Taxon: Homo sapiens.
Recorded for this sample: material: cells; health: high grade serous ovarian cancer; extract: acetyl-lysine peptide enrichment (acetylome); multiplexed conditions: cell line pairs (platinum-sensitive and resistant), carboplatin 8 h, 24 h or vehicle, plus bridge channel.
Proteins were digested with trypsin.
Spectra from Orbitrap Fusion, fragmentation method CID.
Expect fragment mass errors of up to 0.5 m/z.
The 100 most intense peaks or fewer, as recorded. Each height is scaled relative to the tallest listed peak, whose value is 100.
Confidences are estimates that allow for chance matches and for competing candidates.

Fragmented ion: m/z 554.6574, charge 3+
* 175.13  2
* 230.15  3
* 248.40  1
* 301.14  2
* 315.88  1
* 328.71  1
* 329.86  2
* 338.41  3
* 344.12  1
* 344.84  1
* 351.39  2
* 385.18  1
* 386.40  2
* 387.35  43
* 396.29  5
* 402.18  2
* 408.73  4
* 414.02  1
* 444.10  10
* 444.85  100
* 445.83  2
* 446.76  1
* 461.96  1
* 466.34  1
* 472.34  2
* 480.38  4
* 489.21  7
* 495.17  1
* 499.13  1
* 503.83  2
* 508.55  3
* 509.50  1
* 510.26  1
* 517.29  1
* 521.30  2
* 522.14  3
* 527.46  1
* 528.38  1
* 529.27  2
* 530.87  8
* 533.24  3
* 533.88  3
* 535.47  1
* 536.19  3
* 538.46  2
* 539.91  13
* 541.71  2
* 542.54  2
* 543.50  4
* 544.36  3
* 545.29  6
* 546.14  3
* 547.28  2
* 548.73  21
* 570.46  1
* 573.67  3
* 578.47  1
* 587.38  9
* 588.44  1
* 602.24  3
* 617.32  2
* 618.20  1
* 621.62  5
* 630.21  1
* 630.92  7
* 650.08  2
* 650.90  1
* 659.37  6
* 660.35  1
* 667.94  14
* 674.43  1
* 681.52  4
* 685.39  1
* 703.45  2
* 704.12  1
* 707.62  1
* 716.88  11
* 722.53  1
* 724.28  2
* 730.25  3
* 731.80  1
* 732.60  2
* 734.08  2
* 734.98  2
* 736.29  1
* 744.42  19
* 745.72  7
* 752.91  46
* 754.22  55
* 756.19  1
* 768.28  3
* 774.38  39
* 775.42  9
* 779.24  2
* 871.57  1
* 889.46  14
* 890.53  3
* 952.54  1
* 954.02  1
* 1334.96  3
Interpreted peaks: 444.85 = b4(2+), 387.35 = b3(2+), 774.38 = y7, 548.73 = precursor-H2O(3+), 744.42 = b10(2+), 889.46 = y8, 775.42 = y7 M+1, 587.38 = b7(2+), 530.87 = b6(2+), 489.21 = y4, 630.92 = b8(2+), 659.37 = b9(2+), 681.52 = y10(2+), 480.38 = b5(2+), 602.24 = y5, 890.53 = y8 M+1, 703.45 = y6, 402.18 = y3, 175.13 = y1
Proposed peptide: [TMT6plex]-AK[TMT6plex]DDATLSGK[Acetyl]R (prob. 99%)
PTMs: a TMT 6/10/11-plex tag on the N-terminus, a TMT 6/10/11-plex tag on K2 and acetylation on K10
Monoisotopic mass: 1660.9514 Da
Matched intensity: 51%
Cleavages seen: 9 of 10
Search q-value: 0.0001
Taxon: Homo sapiens
Precursor neutral mass: 1660.950 Da
Residues whose order the peaks leave open: K2-D3